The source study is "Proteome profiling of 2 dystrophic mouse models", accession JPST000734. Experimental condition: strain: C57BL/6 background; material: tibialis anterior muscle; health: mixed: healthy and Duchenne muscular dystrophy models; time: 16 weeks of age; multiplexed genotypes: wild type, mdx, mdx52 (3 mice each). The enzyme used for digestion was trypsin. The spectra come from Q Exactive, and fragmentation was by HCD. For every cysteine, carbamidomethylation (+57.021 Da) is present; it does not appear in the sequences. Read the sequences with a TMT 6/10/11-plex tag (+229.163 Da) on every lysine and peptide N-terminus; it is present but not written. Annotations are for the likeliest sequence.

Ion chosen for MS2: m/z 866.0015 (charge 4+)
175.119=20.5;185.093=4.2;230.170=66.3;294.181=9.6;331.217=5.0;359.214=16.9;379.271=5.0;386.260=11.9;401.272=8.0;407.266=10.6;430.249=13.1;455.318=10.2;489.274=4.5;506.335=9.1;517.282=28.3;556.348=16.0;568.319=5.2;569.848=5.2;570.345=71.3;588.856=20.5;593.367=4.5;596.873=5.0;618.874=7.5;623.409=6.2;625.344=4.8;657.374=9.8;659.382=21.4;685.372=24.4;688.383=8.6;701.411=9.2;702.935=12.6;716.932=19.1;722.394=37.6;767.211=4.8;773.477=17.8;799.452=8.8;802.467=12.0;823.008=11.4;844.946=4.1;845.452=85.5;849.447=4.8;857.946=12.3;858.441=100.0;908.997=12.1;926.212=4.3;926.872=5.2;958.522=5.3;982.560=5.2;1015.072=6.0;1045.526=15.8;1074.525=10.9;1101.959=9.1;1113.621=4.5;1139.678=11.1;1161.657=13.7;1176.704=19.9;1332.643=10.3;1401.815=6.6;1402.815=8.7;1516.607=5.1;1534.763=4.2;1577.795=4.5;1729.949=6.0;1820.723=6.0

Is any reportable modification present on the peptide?
No, none.

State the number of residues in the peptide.
The peptide is 28 residues long.

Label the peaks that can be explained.
570.345 → b7(2+)
230.170 → tag ion
722.394 → y7
517.282 → b3
685.372 → b5
175.119 → y1
588.856 → y9(2+)
1176.704 → y9
716.932 → b10(2+)
773.477 → b11(2+)
359.214 → b1
1161.657 → y21(2+)
430.249 → b2
908.997 → y16(2+)
823.008 → b12(2+)
1139.678 → b7
407.266 → PPVL internal
455.318 → PK internal
657.374 → a5
294.181 → PPV internal
701.411 → y11(2+)
506.335 → PPVLV internal
1402.815 → y11+i
618.874 → b8(2+)
1401.815 → y11
623.409 → PAPK internal
1015.072 → y18(2+)
1729.949 → y15
958.522 → y17(2+)
568.319 → y5
331.217 → a1
625.344 → y6
593.367 → PPVLVS internal
926.212 → y23(3+)
185.093 → SP internal

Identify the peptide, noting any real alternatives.
1. EASPAPKPPVLVSPSGSPQPKPGPPQAR (0.99)

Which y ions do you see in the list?
y1, y5, y6, y7, y9, y11, y15, y16, y17, y18, y21 and y23.